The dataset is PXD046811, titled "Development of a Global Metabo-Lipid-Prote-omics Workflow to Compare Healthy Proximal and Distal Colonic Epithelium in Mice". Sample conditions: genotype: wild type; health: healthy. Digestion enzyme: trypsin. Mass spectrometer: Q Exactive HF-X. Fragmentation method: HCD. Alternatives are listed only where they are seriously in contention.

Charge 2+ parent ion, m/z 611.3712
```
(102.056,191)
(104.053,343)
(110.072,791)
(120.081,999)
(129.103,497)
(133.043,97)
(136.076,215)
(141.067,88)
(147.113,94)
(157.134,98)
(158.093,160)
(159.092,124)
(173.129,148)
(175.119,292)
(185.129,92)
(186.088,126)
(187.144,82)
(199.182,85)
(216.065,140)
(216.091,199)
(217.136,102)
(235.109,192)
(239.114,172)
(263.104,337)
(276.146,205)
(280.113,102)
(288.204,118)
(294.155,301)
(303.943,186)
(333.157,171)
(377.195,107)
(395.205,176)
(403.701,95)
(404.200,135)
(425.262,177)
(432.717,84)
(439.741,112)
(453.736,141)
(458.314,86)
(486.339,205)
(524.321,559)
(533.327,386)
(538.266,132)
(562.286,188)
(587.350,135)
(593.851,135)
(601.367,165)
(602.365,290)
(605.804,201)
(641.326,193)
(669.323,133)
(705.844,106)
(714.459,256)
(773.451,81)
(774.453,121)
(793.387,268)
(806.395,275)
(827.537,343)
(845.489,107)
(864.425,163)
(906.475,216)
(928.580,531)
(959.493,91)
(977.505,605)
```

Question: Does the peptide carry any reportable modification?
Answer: Negative.

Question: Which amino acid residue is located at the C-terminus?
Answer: Arginine [R].

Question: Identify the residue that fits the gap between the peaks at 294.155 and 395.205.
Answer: Observed difference: 101.050. Matching residue: threonine (T). Residue mass: 101.048.

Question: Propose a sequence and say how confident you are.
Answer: GVHTLLDLVVR
P(correct): 99%

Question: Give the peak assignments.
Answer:
- 110.072: H immonium
- 129.103: a2
- 158.093: y1-NH3
- 175.119: y1
- 276.146: b3-H2O
- 294.155: b3
- 377.195: b4-H2O
- 395.205: b4
- 486.339: y4
- 524.321: b10++
- 533.327: y9++
- 601.367: y5
- 602.365: parent-H2O++
- 714.459: y6
- 827.537: y7
- 928.580: y8